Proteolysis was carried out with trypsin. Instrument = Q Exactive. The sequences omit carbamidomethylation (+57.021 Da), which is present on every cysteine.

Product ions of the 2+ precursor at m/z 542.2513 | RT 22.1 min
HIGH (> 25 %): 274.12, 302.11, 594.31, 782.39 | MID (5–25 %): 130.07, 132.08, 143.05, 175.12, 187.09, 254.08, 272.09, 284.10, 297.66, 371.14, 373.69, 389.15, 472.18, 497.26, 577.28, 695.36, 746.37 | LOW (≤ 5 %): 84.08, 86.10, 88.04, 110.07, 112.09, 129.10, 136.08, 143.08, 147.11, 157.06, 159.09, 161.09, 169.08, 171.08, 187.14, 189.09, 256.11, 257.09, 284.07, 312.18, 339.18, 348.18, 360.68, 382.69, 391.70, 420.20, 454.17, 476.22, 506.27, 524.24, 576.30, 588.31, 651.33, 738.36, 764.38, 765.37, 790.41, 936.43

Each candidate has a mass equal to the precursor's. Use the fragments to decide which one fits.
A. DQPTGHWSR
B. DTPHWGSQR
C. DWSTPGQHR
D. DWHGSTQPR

Answer: C

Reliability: 99%
Assignments: 88.04 -> a(1), 110.07 -> H immonium, 112.09 -> R-NH3 immonium, 159.09 -> W immonium, 161.09 -> internal ST-CO, 171.08 -> internal ST-H2O, 175.12 -> y(1), 189.09 -> internal ST, 274.12 -> a(2), 284.10 -> b(2)-H2O, 297.66 -> y(5)^2+, 302.11 -> b(2), 312.18 -> y(2), 339.18 -> y(6)-H2O^2+, 348.18 -> y(6)^2+, 371.14 -> b(3)-H2O, 382.69 -> y(7)-H2O^2+, 389.15 -> b(3), 391.70 -> y(7)^2+, 420.20 -> internal PGQH, 472.18 -> b(4)-H2O, 476.22 -> y(8)-NH3^2+, 497.26 -> y(4), 577.28 -> y(5)-NH3, 594.31 -> y(5), 695.36 -> y(6), 764.38 -> y(7)-H2O, 782.39 -> y(7)